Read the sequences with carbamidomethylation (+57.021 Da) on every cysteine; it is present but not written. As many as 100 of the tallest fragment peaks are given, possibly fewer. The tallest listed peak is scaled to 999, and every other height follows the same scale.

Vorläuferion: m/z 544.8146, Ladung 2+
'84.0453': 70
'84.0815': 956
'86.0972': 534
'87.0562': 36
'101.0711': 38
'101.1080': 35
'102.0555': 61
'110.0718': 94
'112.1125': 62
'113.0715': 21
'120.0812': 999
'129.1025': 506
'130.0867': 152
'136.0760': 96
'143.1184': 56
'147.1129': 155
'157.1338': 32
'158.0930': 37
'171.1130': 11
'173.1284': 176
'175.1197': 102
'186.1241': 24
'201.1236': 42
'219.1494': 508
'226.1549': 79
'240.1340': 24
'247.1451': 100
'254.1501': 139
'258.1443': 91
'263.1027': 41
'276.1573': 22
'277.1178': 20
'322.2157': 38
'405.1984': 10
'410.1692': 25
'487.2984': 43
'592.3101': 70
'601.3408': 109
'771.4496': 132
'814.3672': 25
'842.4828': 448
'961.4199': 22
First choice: FVAGLNAQLR [99%]
Mods: none
Chemical formula: C49H81N15O13
Monoisotopic mass: 1087.6138 Da
Error: +0.8 ppm
Intensity explained: 52%
Bonds covered: 5 of 9
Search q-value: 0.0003
Peak assignments: y1+ (175.12), y4+ (487.30), y5+ (601.34), y7+ (771.45), y8+ (842.48), b2+ (247.15), y1-NH3+ (158.09), a2+ (219.15), VA-CO internal (143.12), VA internal (171.11), immonium Q-NH3 (84.05), immonium L/I (86.10), immonium N (87.06), immonium Q (101.07), immonium F (120.08)

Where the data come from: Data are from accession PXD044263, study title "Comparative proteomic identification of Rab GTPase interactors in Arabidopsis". Species of origin: Arabidopsis thaliana. Protein cleavage by trypsin. Instrument: Q Exactive.